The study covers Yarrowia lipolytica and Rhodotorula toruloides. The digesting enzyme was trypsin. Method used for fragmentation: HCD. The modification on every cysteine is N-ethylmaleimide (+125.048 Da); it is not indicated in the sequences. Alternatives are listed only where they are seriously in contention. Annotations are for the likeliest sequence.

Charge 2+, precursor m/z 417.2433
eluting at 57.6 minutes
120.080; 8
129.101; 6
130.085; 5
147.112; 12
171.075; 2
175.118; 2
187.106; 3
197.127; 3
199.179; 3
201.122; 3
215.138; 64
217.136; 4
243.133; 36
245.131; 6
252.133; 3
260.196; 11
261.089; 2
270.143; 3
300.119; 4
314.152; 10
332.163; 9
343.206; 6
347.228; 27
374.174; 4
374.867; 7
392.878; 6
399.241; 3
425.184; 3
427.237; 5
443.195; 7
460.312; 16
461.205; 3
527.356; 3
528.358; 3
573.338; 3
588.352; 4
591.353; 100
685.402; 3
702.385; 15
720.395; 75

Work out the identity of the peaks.
- 129.101: y1-H2O
- 130.085: y1-NH3
- 147.112: y1
- 201.122: int(LS)
- 215.138: a2
- 217.136: int(ML-CO)
- 243.133: b2
- 245.131: int(ML)
- 260.196: y2
- 261.089: int(EM)
- 314.152: int(MLS-H2O)
- 332.163: int(MLS)
- 347.228: y3
- 374.174: b3
- 460.312: y4
- 461.205: int(EMLS)
- 573.338: y5-H2O
- 591.353: y5
- 702.385: y6-H2O
- 720.395: y6

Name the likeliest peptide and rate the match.
#1 LEMLSLK [99%]

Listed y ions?
y1, y2, y3, y4, y5 and y6.

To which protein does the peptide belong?
U2 small nuclear ribonucleoprotein A' (Rt10032_c07g3369, A0A511KG78, Rhodotorula toruloides), residues 118 to 124 (not unique: other genes encoding it, 2).